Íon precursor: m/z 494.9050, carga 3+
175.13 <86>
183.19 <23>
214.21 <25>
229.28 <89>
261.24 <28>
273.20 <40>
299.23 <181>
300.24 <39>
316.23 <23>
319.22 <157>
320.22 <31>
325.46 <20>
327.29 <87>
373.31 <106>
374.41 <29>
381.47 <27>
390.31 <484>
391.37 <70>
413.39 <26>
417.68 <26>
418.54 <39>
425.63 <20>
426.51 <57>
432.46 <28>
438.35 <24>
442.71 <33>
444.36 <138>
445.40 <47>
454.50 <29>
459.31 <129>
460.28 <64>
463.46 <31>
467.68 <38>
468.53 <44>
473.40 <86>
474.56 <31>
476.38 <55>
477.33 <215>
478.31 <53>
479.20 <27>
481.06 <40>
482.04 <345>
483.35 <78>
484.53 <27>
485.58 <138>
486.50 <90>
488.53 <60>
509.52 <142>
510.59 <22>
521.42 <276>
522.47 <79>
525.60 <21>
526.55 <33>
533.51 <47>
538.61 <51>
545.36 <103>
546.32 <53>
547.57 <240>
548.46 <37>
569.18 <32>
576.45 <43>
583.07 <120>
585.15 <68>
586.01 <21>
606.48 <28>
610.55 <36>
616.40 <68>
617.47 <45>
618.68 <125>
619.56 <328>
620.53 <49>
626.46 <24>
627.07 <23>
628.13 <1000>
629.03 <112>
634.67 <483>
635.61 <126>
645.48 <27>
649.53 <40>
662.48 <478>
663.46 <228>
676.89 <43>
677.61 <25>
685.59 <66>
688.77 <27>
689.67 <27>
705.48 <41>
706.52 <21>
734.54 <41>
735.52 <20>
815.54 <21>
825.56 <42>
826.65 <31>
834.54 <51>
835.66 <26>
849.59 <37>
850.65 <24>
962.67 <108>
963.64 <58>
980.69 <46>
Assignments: 628.13 -> y(11)++ | 390.31 -> y(4) | 482.04 -> b(8)++ | 521.42 -> y(5) | 547.57 -> b(9)++ | 319.22 -> y(3) | 583.07 -> b(10)++ | 962.67 -> b(8) | 373.31 -> y(4)-NH3 | 229.28 -> b(2) | 175.13 -> y(1) | 522.47 -> y(5) isotope | 391.37 -> y(4) isotope | 963.64 -> b(8) isotope | 834.54 -> b(7) | 576.45 -> b(5) | 705.48 -> b(6) | 649.53 -> y(6) | 463.46 -> b(4) | 374.41 -> y(4)-NH3 isotope | 835.66 -> b(7) isotope | 706.52 -> b(6) isotope
Proposed peptide: LDPHIEEQMASGR (prob. 0.99)
Molecular formula: C61H99N19O22S; Explained intensity: 39%; Cleavages seen: 9 of 12; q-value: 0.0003; Source protein: 40S ribosomal protein S8 (SELMODRAFT_101634, D8QYB4); Position in protein: 161-173; Organism: Selaginella moellendorffii; Measured neutral mass: 1481.693 Da

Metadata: Sample species: Selaginella moellendorffii. Sample conditions: run type: fraction series; material: green tissue; extract: native protein extract, size exclusion chromatography; fraction: SEC fraction 04. Proteins were cut into peptides with trypsin. Acquisition was done on Orbitrap Fusion Lumos. Low-resolution MS/MS; allow 0.5 m/z on fragment masses.